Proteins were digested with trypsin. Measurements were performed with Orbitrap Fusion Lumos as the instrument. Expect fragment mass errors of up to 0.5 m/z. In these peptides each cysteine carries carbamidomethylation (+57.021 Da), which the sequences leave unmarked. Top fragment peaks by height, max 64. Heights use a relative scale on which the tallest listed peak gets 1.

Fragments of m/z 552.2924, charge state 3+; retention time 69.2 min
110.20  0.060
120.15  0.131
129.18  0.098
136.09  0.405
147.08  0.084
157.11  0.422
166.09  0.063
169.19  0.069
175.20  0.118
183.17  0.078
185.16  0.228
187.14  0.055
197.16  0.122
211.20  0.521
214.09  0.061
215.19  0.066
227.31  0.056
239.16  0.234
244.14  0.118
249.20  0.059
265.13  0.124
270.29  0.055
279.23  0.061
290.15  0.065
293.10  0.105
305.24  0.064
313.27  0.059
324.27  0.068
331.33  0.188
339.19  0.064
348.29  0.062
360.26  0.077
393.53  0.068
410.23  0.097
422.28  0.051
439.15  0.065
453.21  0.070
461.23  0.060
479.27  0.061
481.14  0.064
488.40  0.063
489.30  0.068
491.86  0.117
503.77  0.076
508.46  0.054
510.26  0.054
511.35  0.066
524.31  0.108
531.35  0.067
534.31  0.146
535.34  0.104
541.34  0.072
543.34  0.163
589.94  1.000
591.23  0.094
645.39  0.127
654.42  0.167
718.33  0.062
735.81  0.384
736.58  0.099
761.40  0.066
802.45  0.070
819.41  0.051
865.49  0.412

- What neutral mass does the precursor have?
  Neutral mass = 3 × (m/z − 1.00728) = 1653.855 Da.

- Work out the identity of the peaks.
    175.20 y1 +R
  331.33 y2 +R
  819.41 y6
  491.86 y7++ +Y
  541.34 y8++ +V
  589.94 y9++ +P
  654.42 y10++ +E
  735.81 y11++ +Y
  185.16 b2 +AL
  348.29 b3 +Y
  239.16 b4++ +E
  313.27 y2-H2O
  591.23 y4-H2O
  157.11 a2 or y1-H2O
  645.39 y10-H2O++ or a6
  136.09 imm. Y

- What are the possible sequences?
  ALYEPVYPLYDRR
Confidence: 0.99

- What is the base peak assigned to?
  The identity of the m/z 589.94 peak is y9++: the last 9 residues (PVYPLYDRR), charge 2+.

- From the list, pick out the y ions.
  y1, y2, y6, y7, y8, y9, y10 and y11.

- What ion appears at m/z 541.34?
  At m/z 541.34 the ion is y8++, which denotes the last 8 residues (VYPLYDRR), charge 2+.

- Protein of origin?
  Putative virion structural protein 26 (SPN3US_0259, G5DF02), residues 466 to 478.